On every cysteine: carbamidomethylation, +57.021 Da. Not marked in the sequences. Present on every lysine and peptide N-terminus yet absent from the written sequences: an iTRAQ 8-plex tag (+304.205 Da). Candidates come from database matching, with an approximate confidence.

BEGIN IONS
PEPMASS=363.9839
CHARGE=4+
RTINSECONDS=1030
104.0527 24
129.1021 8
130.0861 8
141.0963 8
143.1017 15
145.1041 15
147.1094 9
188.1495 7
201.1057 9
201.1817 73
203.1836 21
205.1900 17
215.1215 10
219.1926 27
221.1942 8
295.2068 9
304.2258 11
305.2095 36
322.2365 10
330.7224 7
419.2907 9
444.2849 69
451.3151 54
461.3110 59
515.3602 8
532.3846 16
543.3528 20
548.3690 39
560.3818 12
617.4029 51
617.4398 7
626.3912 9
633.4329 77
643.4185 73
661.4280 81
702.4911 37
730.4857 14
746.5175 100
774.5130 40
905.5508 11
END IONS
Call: RVTIMPK
Assignment confidence: confident, 99%
Mods: only the fixed ones
Calculated monoisotopic mass: 1451.9108 Da
Precursor mass error: -2.9 ppm
Matched intensity: 57%
Backbone bonds with an ion: 6 of 6
Observed mass: 1451.906 Da
Stretches of unproven order: none
Assigned peaks: 104.0527: Imm-M | 305.2095: intact tag | 451.3151: y1+ | 461.3110: b1+ | 532.3846: a2+ | 543.3528: b2-NH3+ | 548.3690: y2+ | 560.3818: b2+ | 633.4329: a3+ | 643.4185: b3-H2O+ | 661.4280: b3+ | 746.5175: a4+ | 774.5130: b4+ | 905.5508: b5+

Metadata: Taxonomy: Mus musculus. An isogenic pair of normal and Ras-transformed NIH-3T3 mouse fibroblasts was used to test how three chemically different Hsp90 inhibitors (geldanamycin, PU-H71, pochoxime A) change the proteome, and whether transformed cells are more sensitive. Cells were treated at IC25 doses or with DMSO for 24 h, and the eight conditions were multiplexed with iTRAQ 8-plex in three biological experiments, each fractionated before LC-MS/MS. Conditions of this sample: material: cultured fibroblast cells; time: 24 h treatment; medium: DMEM with 10% fetal bovine serum; mixed in run: normal NIH-3T3 and Ras-transformed NIH-3T3 cells treated with vehicle (DMSO), geldanamycin, PU-H71 or pochoxime A. The peptides result from digestion with trypsin. Instrument | TripleTOF 5600.